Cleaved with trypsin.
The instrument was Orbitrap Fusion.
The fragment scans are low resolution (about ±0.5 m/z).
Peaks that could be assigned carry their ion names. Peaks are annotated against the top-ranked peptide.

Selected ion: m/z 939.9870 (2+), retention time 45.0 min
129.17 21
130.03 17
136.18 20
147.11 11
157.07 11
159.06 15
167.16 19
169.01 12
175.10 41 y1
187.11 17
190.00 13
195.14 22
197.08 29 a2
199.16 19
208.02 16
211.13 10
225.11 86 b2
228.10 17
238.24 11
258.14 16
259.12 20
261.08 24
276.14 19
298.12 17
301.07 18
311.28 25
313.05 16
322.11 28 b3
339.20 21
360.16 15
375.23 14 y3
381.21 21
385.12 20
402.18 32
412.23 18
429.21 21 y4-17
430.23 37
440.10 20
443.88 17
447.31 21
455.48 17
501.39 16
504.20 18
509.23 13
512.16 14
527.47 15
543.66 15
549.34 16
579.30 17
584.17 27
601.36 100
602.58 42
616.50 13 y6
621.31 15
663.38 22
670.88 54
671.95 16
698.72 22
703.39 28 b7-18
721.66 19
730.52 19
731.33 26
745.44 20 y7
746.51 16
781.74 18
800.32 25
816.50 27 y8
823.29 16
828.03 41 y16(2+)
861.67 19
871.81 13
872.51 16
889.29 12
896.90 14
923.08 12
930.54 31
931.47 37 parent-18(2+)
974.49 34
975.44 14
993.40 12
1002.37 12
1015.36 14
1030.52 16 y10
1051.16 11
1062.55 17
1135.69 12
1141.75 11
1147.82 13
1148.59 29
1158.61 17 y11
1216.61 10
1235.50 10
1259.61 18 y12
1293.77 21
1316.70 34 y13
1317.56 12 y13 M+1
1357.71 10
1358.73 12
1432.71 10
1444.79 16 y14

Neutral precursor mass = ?
Neutral mass = 2 × (m/z − 1.00728) = 1877.959 Da.

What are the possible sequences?
  SHPLQGTQTLAEGIAAER, probability 0.99

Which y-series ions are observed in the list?
y1, y3, y6, y7, y8, y10, y11, y12, y13, y14 and y16.

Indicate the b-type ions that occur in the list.
b2 and b3.

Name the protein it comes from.
Nucleotide-binding protein MSMEG_3079/MSMEI_3001 (MSMEG_3079, A0QWV7), residues 111 to 128.

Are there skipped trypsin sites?
Zero missed sites.